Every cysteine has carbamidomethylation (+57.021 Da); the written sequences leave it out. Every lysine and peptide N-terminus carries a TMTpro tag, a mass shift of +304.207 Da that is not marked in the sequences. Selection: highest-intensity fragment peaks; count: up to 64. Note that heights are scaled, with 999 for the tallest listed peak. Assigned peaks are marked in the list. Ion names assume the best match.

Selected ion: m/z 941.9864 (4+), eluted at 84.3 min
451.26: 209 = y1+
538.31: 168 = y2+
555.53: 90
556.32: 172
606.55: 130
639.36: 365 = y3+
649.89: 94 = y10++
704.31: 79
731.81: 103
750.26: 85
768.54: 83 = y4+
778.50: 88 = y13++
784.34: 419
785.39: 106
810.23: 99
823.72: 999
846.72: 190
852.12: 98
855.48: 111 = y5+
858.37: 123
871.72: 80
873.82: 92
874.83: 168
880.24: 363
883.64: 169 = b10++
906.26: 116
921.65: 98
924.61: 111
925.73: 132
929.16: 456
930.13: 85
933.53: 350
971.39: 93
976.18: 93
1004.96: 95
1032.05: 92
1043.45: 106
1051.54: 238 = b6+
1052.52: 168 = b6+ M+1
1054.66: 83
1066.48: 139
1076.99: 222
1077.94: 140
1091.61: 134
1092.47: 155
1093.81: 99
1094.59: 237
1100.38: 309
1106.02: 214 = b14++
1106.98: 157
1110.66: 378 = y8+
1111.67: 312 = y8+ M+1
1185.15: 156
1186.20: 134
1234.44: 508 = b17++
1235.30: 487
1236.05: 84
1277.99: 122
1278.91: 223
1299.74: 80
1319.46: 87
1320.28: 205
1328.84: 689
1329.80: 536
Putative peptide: CIACQNPGKQNQTTSAVSTPASSETSK - 0.99
PTMs: only the fixed ones
Formula: C137[13C]21H265N39[15N]6O55S2
Calculated monoisotopic mass: 3763.9291 Da
Mass error: -3.3 ppm
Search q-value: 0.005
Source protein: E3 SUMO-protein ligase RanBP2 (RANBP2, P49792)
Taxon: Homo sapiens
Neutral mass: 3763.916 Da
Order taken from the database: C1-N6, P7-Q10, N11-T14, S15-V17, S18-T19, P20-S22

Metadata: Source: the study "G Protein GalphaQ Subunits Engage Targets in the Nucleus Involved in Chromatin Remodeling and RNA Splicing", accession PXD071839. The sample was taken from Homo sapiens. Experimental condition: strain: HEK293A; material: cells; extract: streptavidin pulldown of biotinylated proteins; multiplexed conditions: Galphaq(Q209L)-TurboID, Galphaq(wild type)-TurboID, TurboID-CaaX control. The protease used was trypsin. Acquisition: CID on Orbitrap Fusion. The fragment scans are low resolution (about ±0.5 m/z).